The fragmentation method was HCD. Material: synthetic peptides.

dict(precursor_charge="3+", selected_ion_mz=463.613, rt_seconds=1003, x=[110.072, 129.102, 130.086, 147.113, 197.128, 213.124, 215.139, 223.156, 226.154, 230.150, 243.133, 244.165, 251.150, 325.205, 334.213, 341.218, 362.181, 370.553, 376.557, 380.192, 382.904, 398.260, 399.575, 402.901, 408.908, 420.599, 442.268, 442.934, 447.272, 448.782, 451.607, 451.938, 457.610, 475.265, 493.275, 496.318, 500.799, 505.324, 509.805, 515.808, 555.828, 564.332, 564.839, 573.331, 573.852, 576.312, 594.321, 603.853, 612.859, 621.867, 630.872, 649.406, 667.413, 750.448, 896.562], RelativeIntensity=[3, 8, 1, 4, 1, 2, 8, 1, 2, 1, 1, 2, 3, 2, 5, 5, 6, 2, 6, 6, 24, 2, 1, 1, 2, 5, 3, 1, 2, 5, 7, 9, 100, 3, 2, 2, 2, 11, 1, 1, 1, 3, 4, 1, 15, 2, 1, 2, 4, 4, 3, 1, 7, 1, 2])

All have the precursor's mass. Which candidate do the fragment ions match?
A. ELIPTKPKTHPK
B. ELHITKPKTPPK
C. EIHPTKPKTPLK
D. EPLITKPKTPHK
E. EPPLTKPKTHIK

Final answer: B, ELHITKPKTPPK.

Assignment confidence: firm, 99%
Matched peaks:
| m/z | ion |
|---|---|
| 147.11 | y1 |
| 244.17 | y2 |
| 341.22 | y3 |
| 442.27 | y4 |
| 667.41 | y6 |
| 334.21 | y6^2 |
| 398.26 | y7^2 |
| 896.56 | y8 |
| 448.78 | y8^2 |
| 505.32 | y9^2 |
| 573.85 | y10^2 |
| 382.90 | y10^3 |
| 420.60 | y11^3 |
| 243.13 | b2 |
| 380.19 | b3 |
| 493.28 | b4 |
| 594.32 | b5 |
| 573.33 | b10^2 |
| 621.87 | b11^2 |
| 129.10 | y1-H2O |
| 130.09 | y1-NH3 |
| 226.15 | y2-H2O |
| 213.12 | y4-NH3^2 |
| 649.41 | y6-H2O |
| 325.21 | y6-H2O^2 |
| 496.32 | y9-H2O^2 |
| 362.18 | b3-H2O |
| 475.27 | b4-H2O |
| 576.31 | b5-H2O |
| 515.81 | b9-H2O^2 |
| 564.33 | b10-H2O^2 |
| 612.86 | b11-H2O^2 |
| 215.14 | a2 |
| 457.61 | parent-H2O^3 |
| 223.16 | int(LH-CO) |
| 230.15 | int(TK) |
| 251.15 | int(LH) |
| 110.07 | Imm-H |